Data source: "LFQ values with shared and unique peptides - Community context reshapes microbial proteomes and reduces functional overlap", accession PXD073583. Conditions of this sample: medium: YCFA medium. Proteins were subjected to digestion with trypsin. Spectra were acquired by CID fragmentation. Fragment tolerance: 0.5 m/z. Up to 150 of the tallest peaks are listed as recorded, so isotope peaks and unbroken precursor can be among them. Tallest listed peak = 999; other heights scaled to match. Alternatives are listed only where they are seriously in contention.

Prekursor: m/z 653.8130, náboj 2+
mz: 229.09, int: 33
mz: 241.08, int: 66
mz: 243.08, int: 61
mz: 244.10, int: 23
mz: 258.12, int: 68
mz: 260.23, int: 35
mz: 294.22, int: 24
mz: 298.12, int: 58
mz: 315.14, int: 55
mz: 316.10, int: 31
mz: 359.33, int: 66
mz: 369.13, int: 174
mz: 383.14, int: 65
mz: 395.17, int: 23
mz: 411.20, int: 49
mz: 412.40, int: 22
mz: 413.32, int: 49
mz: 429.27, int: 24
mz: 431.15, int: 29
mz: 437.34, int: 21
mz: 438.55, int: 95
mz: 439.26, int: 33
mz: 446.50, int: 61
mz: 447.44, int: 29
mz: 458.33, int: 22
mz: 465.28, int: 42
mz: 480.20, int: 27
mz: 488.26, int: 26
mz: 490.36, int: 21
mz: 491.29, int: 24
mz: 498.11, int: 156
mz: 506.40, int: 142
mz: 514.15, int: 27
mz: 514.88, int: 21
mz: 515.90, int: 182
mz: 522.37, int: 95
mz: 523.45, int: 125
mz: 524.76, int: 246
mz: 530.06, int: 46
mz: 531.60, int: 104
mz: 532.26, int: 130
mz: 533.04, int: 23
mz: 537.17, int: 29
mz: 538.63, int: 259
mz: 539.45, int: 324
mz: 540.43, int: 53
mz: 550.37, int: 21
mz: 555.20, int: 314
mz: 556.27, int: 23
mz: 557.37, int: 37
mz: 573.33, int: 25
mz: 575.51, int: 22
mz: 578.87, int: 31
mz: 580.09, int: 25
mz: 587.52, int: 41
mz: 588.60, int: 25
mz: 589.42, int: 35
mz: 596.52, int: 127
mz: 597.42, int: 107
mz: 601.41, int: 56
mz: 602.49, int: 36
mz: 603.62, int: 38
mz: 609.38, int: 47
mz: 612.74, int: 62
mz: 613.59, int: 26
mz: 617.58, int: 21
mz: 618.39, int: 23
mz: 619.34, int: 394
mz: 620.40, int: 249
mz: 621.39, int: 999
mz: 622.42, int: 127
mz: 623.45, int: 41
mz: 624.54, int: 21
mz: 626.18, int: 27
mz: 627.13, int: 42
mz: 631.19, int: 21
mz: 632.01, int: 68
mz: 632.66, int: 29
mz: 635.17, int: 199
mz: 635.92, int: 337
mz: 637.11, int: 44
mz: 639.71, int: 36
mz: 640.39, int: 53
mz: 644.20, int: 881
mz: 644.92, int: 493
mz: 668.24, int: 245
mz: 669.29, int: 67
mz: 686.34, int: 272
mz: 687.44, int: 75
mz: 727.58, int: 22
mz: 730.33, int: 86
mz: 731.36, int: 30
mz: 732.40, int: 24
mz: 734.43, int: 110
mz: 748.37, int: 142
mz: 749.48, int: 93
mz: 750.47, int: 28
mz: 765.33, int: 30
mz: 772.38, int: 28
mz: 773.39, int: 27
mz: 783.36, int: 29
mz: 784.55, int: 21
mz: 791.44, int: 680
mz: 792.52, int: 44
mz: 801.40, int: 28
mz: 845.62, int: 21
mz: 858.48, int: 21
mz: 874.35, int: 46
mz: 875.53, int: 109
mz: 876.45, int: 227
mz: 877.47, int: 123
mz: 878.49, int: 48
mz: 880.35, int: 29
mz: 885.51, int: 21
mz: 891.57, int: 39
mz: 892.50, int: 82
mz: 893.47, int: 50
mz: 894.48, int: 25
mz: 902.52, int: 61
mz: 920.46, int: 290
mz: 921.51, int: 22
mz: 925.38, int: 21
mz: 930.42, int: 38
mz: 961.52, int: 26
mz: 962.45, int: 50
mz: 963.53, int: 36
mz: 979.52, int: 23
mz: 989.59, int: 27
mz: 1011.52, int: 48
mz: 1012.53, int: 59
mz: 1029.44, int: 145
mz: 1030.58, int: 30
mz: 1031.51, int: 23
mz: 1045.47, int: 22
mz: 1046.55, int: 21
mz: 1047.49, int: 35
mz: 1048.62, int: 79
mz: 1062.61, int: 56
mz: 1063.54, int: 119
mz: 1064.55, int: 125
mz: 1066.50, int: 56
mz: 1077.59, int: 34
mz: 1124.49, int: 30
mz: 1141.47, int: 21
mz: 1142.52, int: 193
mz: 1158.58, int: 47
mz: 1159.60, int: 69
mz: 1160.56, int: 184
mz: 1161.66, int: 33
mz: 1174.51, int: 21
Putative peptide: EEQEGIDM[+15.9949]VLK, 99%
Elemental formula: C54H91N13O22S
Theoretical neutral mass: 1305.6122 Da
Intensity explained: 39%
Bond coverage: 9 of 10
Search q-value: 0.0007
Source protein: Methionyl-tRNA synthetase (SAMN02745229_03017, A0A1M6AS48)
Protein positions: 482-492
Protein's organism: Butyrivibrio fibrisolvens
Observed mass: 1305.611 Da
Marked peaks:
  260.23 y2
  359.33 y3
  506.40 y4
  621.39 y5
  734.43 y6
  791.44 y7
  920.46 y8
  1048.62 y9
  524.76 y9^2+
  573.33 b5
  686.34 b6
  801.40 b7
  1047.49 b9
  1160.56 b10
  902.52 y8-H2O
  1159.60 y10-H2O
  241.08 b2-H2O
  369.13 b3-H2O
  555.20 b5-H2O
  668.24 b6-H2O
  783.36 b7-H2O
  930.42 b8-H2O
  1029.44 b9-H2O
  1142.52 b10-H2O
  644.92 precursor-H2O^2+
  622.42 y5 13C
  687.44 b6 13C
  792.52 y7 13C
  921.51 y8 13C
  1161.66 b10 13C